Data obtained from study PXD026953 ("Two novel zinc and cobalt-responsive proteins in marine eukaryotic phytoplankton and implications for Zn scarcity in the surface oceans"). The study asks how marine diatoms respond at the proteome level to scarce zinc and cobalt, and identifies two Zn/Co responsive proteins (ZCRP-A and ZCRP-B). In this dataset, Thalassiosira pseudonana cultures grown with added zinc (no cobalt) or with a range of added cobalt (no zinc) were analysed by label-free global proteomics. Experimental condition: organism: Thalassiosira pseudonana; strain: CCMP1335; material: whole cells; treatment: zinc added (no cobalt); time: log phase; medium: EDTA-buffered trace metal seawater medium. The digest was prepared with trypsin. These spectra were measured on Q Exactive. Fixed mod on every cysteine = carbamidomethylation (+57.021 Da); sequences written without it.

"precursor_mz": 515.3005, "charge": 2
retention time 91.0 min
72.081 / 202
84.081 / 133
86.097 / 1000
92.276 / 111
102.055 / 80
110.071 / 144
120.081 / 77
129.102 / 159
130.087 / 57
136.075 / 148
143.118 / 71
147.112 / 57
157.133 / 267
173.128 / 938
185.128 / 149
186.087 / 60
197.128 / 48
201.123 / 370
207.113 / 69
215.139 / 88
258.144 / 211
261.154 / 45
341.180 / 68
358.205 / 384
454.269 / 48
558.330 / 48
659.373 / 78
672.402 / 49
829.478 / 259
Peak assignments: 147.112 y1 +K, 261.154 y2 +N, 358.205 y3 +P, 558.330 y5 +SI, 659.373 y6 +T, 829.478 y8 +GL, 201.123 b2 +SL, 258.144 b3 +G, 672.402 b7, 129.102 y1-H2O, 130.087 y1-NH3, 341.180 y3-NH3, 454.269 b5-H2O, 173.128 a2, 197.128 LT-H2O internal, 215.139 LT internal, 84.081 K-NH3 immonium, 86.097 L/I immonium
Proposed sequence: SLGLTSIPNK 0.99
Molecular formula: C45H80N12O15; Calculated mass: 1028.5866 Da; Precursor mass error: -0.2 ppm; Explained intensity: 75%; Cleavages seen: 7 of 9; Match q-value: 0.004; Protein match: Nucleoside-diphosphate kinase (THAPSDRAFT_2386, B8BU77); Observed mass: 1028.586 Da